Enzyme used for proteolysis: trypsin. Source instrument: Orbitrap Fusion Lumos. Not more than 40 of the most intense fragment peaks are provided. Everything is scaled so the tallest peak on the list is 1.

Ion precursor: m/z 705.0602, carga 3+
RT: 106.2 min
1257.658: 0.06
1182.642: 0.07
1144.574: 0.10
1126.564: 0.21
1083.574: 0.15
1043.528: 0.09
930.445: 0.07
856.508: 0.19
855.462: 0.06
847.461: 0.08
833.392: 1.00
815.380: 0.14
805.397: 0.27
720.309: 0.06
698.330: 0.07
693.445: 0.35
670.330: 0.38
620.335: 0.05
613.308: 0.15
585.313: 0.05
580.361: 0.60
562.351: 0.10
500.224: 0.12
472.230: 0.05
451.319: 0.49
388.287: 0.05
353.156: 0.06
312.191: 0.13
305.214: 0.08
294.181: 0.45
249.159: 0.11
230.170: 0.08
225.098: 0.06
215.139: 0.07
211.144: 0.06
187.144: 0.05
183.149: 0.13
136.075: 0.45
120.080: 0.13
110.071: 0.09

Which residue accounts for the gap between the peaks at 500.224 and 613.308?
The distance between the peaks is 113.084, which fits the residue mass of leucine or isoleucine (L/I), 113.084.

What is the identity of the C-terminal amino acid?
K, that is, lysine.

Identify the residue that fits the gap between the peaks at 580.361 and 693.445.
That is a gap of 113.084, so it matches leucine or isoleucine (L/I) (residue mass 113.084).

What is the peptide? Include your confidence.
{"HSQFIGYPITLYLEK(tmtpro)": 0.99}

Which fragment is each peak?
451.319 y(1), 580.361 y(2), 693.445 y(3), 856.508 y(4), 225.098 b(2), 353.156 b(3), 500.224 b(4), 613.308 b(5), 670.330 b(6), 833.392 b(7), 930.445 b(8), 1043.528 b(9), 1144.574 b(10), 1257.658 b(11), 562.351 y(2)-H2O, 815.380 b(7)-H2O, 1126.564 b(10)-H2O, 472.230 a(4), 585.313 a(5), 805.397 a(7), 183.149 internal PI-CO, 187.144 internal IT-CO, 211.144 internal PI, 215.139 internal IT, 294.181 internal PIT-H2O, 312.191 internal PIT, 110.071 immonium H, 120.080 immonium F, 136.075 immonium Y, 305.214 intact tag